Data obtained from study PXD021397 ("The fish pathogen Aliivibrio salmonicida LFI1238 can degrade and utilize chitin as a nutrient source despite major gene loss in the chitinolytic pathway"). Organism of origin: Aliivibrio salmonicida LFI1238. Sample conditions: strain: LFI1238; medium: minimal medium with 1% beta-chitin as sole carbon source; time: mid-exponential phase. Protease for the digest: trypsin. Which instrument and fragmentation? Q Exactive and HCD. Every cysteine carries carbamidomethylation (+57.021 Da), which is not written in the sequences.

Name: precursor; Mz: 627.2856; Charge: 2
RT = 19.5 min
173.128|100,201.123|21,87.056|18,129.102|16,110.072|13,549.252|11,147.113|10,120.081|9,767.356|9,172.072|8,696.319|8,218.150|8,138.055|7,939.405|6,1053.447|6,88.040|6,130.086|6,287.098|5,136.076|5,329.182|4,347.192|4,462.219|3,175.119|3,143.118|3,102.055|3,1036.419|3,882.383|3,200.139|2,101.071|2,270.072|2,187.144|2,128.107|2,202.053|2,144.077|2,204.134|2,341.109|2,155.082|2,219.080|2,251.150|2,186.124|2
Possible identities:
* SLNGDAFSDEAK, firm
Modified residues: none; Formula: C52H80N14O22; Intensity explained: 84%; Bonds covered: 10 of 11; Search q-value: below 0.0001; Protein match: Enoyl-[acyl-carrier-protein] reductase [NADH] (fabV, B6EHQ2)
Fragment ions:
87.06 → imm N
88.04 → imm D
102.06 → imm E
120.08 → imm F
129.10 → y1-H2O
130.09 → y1-NH3
144.08 → NG-CO internal
147.11 → y1
172.07 → NG internal
173.13 → a2
200.14 → y2-H2O
201.12 → b2
218.15 → y2
287.10 → NGD internal
329.18 → y3-H2O
347.19 → y3
462.22 → y4
549.25 → y5
696.32 → y6
767.36 → y7
882.38 → y8
939.41 → y9
1036.42 → b10
1053.45 → y10